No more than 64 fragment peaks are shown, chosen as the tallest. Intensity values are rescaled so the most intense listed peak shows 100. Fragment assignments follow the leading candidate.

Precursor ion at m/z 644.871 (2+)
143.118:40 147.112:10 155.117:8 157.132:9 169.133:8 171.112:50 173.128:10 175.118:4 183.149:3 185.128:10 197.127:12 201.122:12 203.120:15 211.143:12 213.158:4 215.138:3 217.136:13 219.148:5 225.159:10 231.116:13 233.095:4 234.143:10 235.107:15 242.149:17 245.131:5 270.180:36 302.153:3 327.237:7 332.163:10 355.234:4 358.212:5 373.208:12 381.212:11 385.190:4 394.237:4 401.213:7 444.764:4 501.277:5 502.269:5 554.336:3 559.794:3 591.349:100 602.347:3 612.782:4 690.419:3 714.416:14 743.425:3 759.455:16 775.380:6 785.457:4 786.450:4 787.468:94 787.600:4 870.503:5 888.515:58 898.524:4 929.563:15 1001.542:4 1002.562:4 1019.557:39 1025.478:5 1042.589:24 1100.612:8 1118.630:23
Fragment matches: 147.112 y1; 234.143 y2; 381.212 y3; 591.349 y5; 690.419 y6; 787.468 y7; 394.237 y7(2+); 888.515 y8; 444.764 y8(2+); 1019.557 y9; 1118.630 y10; 171.112 b2; 270.180 b3; 502.269 b5; 870.503 y8-H2O; 1001.542 y9-H2O; 501.277 y9-H2O(2+); 1100.612 y10-H2O; 143.118 a2; 169.133 int PV-CO; 183.149 int PL-CO; 197.127 int PV; 203.120 int VM-CO; 211.143 int PL; 231.116 int VM; 233.095 int MT; 235.107 int FS; 332.163 int VMT; 358.212 int PLF; 554.336 int PVPLF
Assignment: AVVMTPVPLFSK (0.99)
Modified residues: none
Molecular formula: C61H101N13O15S
Calculated mass: 1287.7261 Da
Backbone bonds with an ion: 9 of 11
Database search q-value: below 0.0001
Protein match: Cyclin-G-associated kinase (GAK, O14976)
Taxon: Homo sapiens
Order not shown by the fragments: A1-V2, P8-L9

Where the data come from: Organism(s): Homo sapiens. HCT116 cells, doxorubicin 1 µM and biotin 50 µM for 24 h, RIPA lysis, streptavidin bead enrichment of biotinylated proteins, on-bead trypsin digestion, label-free LC-MS/MS on Q Exactive (HCD). The peptides come from proteins digested with trypsin. Note that the instrument was Q Exactive. Where isotope peaks gave a fragment's charge, it was converted to its singly charged m/z.